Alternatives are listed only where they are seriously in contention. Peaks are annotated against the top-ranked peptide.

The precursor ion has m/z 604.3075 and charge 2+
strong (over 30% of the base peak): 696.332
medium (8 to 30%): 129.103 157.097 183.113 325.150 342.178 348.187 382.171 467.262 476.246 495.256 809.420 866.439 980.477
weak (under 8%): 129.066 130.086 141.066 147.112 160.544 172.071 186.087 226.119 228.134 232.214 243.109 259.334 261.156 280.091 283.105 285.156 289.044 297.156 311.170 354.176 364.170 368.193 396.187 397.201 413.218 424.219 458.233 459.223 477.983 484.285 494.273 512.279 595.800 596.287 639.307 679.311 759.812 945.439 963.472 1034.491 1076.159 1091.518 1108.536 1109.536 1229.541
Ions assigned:
- internal-GA, 129.066
- a2, 129.103
- y1-NH3, 130.086
- y1, 147.112
- b2, 157.097
- internal-NG, 172.071
- internal-AN, 186.087
- b3, 228.134
- internal-GAN, 243.109
- y2, 261.156
- internal-NGI, 285.156
- b4-NH3, 325.150
- b4, 342.178
- y3, 348.187
- b5-NH3, 382.171
- y4-H2O, 458.233
- y4-NH3, 459.223
- y4, 476.246
- a6, 484.285
- b6-H2O, 494.273
- b6-NH3, 495.256
- b6, 512.279
- precursor-NH3++, 595.800
- y5, 639.307
- y6-NH3, 679.311
- y6, 696.332
- y7, 809.420
- y8, 866.439
- y9, 980.477
- y10-NH3, 1034.491
- y11-NH3, 1091.518
- y11, 1108.536
Ranked matches:
* VGANGIGYQSNK, probability 0.99
Modified residues: none
Formula: C51H82N16O18
Error: +0.9 ppm
Intensity explained: 80%
Cleavages seen: 11 of 11
Protein match: Chondroitin sulfate N-acetylgalactosaminyltransferase 2 (CSGALNACT2, Q8N6G5)
Protein's organism: Homo sapiens
Residues whose order the peaks leave open: none

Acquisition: Organism(s): Homo sapiens. The data were collected using HCD fragmentation.